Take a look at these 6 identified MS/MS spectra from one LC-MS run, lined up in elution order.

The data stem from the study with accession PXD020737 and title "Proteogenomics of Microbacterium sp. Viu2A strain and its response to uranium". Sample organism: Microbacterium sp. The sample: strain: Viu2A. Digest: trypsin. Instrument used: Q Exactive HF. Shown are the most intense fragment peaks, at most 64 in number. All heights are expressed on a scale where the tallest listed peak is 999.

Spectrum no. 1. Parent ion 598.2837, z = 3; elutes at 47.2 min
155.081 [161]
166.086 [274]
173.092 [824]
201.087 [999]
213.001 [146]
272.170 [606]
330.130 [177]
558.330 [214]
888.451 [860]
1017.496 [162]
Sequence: AEEFADLESQDTGKPR
Assignment confidence: probable
Peak annotations: y2 272.170, y5 558.330, y8 888.451, y9 1017.496, b2 201.087, b3 330.130, a2 173.092

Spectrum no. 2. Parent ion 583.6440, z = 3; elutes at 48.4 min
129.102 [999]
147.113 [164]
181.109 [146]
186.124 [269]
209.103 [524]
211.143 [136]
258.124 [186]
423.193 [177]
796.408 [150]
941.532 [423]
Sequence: HAVDAEGKPLIDLQDK
Assignment confidence: probable
Peak annotations: y1 147.113, y8 941.532, b2 209.103, b4 423.193, y1-H2O 129.102, a2 181.109, internal GK 186.124, internal PL 211.143

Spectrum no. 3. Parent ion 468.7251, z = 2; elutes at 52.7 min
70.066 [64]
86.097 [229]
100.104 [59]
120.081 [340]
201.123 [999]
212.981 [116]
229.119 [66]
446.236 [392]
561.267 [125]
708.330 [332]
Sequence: DIFDSSPR
Assignment confidence: probable
Peak annotations: y4 446.236, y5 561.267, y6 708.330, b2 229.119, a2 201.123, immonium P 70.066, immonium L/I 86.097, immonium F 120.081

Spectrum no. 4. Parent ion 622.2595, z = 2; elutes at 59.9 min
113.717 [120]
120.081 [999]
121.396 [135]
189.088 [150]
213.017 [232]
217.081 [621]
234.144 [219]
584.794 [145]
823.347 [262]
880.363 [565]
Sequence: TDFGPDDFDSK
Assignment confidence: probable
Peak annotations: y2 234.144, y7 823.347, y8 880.363, b2 217.081, a2 189.088, immonium F 120.081

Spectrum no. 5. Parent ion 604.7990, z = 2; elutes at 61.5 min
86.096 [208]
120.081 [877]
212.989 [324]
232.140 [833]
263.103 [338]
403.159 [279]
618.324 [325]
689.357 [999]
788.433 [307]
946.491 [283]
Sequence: FDSAVASLADGR
Assignment confidence: probable
Peak annotations: y2 232.140, y6 618.324, y7 689.357, y8 788.433, y10 946.491, b2 263.103, b4-H2O 403.159, immonium L/I 86.096, immonium F 120.081

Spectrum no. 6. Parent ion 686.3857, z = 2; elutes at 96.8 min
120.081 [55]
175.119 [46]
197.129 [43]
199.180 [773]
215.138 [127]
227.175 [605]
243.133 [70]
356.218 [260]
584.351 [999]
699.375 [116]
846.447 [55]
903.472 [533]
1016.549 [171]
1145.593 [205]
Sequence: LIEIGFDPALGAR
Assignment confidence: probable
Peak annotations: y1 175.119, y6 584.351, y7 699.375, y8 846.447, y9 903.472, y10 1016.549, y11 1145.593, b2 227.175, b3 356.218, a2 199.180, internal IE-CO 215.138, internal IE 243.133, immonium F 120.081